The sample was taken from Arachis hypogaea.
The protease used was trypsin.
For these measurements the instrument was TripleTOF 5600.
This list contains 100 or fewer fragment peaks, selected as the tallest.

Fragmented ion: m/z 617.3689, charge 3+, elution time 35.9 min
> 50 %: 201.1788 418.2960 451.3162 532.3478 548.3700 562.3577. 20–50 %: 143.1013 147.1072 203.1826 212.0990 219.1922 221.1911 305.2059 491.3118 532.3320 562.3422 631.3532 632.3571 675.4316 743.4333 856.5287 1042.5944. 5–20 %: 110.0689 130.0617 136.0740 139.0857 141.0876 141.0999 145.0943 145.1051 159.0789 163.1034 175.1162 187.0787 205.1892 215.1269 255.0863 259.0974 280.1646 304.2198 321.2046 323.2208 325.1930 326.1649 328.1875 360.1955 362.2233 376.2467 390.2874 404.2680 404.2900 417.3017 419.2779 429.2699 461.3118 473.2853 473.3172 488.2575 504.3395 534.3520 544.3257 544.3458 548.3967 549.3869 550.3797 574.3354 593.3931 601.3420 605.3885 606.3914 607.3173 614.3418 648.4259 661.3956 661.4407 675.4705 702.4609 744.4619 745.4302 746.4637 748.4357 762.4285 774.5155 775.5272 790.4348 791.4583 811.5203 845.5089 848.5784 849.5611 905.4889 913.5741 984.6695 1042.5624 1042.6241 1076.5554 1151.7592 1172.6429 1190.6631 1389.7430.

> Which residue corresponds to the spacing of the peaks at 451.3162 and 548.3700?
Here the gap is 97.0538, a match for proline (P) with its residue mass of 97.0528.

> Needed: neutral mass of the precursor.
By the relation M = (m/z − 1.00728) × 3, M is 1849.085 Da.

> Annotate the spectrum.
{"418.30": "b1", "451.32": "y1", "504.34": "a2", "532.33": "b2", "548.37": "y2", "743.43": "b4", "856.53": "b5", "1042.59": "b7", "1172.64": "b8-17"}

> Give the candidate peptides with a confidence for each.
(itraq8)-INPNIGEFLPK(itraq8) (0.98)